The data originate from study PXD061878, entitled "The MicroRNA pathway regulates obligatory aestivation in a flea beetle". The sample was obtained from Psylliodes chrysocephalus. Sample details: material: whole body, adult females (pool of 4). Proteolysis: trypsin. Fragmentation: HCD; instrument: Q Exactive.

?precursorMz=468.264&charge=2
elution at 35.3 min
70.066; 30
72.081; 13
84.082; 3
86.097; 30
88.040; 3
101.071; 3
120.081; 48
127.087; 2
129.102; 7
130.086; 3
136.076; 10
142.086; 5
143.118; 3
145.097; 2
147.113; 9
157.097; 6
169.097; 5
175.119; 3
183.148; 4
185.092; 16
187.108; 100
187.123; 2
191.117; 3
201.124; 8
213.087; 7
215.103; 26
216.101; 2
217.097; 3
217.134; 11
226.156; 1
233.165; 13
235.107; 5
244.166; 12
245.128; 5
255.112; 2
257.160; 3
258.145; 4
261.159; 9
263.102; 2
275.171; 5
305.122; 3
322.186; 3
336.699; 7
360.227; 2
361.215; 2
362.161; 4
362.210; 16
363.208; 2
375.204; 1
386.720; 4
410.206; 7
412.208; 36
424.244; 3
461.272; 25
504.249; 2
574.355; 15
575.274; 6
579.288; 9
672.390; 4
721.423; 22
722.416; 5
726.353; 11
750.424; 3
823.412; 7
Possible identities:
1) DVFLVSQK (prob. 99%)
Formula: C43H70N10O13
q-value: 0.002
Measured neutral mass: 934.513 Da
Stretches of unproven order: D1-V2, V5-S6
Labelled peaks: imm. V 72.081 | imm. K-NH3 84.082 | imm. L/I 86.097 | a1+ 88.040 | imm. Q 101.071 | imm. F 120.081 | y1-H2O+ 129.102 | y1-NH3+ 130.086 | y1+ 147.113 | a2+ 187.108 | b2+ 215.103 | internal FL-CO 233.165 | y2-H2O+ 257.160 | y2-NH3+ 258.145 | internal FL 261.159 | y2+ 275.171 | internal VFL 360.227 | y6++ 361.215 | y4+ 461.272 | y5+ 574.355 | y6+ 721.423